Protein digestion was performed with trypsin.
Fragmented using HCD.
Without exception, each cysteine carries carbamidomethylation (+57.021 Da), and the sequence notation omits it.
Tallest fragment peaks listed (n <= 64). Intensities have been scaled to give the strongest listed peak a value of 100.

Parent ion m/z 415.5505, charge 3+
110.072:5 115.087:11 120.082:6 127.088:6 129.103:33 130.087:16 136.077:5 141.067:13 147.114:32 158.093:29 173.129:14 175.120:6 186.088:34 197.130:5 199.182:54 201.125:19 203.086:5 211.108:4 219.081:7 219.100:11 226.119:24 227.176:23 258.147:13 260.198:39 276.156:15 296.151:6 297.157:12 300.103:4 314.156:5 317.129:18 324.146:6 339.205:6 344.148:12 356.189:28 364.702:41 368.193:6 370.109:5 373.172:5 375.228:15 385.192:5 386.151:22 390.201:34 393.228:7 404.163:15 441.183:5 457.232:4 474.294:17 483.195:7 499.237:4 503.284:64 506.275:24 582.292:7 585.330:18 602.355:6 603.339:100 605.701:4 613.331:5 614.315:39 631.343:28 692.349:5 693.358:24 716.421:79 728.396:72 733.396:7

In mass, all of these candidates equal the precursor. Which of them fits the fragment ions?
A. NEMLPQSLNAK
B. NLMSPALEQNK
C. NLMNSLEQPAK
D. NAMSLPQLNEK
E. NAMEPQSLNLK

Choice D (NAMSLPQLNEK).

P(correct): 99%
Peak identities:
y1-H2O	129.103
y1-NH3	130.087
y1	147.114
a2	158.093
int(SL-CO)	173.129
b2	186.088
int(SL)	201.125
int(AM)	203.086
int(MS)	219.081
int(PQ)	226.119
y2-H2O	258.147
y2	276.156
b3-NH3	300.103
b3	317.129
int(LPQ)	339.205
y6-NH3++	356.189
y6++	364.702
y3-NH3	373.172
b4-H2O	386.151
y3	390.201
b4	404.163
b5-H2O	499.237
y4	503.284
int(PQLNE)	582.292
y5-H2O	613.331
y5-NH3	614.315
y5	631.343
y6	728.396